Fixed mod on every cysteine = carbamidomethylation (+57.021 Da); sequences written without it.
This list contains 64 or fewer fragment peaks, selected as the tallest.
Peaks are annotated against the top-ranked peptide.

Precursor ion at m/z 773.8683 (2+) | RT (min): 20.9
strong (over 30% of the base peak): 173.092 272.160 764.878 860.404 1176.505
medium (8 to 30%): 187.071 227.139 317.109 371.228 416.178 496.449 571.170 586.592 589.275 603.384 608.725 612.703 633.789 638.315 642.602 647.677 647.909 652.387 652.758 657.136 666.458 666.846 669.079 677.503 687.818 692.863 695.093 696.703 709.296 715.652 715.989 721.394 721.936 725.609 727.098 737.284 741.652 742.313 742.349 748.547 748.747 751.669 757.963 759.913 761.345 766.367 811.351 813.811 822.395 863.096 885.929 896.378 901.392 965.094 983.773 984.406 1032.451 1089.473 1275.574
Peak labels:
* 860.404 = y(8)
* 1032.451 = y(10) +GD
* 1089.473 = y(11) +G
* 1176.505 = y(12) +S
* 1275.574 = y(13) +V
* 687.818 = y(14)^2 +V
* 173.092 = b(2) +TA
* 272.160 = b(3) +V
* 371.228 = b(4) +V
* 766.367 = b(9)-18
* 317.109 = internal-SGGD
Rank 1: TAVVSGGDPGGTCVNR
Estimated confidence: 90%
Also possible: none
Modified residues: only the fixed ones | Elemental formula: C61H103N21O24S | Intensity explained: 39% | Protein: Pyruvate dehydrogenase complex subunit PDH-E3I (PDHE3I, S8GG49) | Taxon: Toxoplasma gondii | Precursor neutral mass: 1545.722 Da | Stretches of unproven order: T1-A2, G7-D8, P9-R16

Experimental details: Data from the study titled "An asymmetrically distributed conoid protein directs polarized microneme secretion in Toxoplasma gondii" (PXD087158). In terms of species, the sample is from Toxoplasma gondii ME49. Conditions of this sample: extract: streptavidin enrichment of biotinylated proteins, in-gel tryptic digest. The sample was digested using trypsin.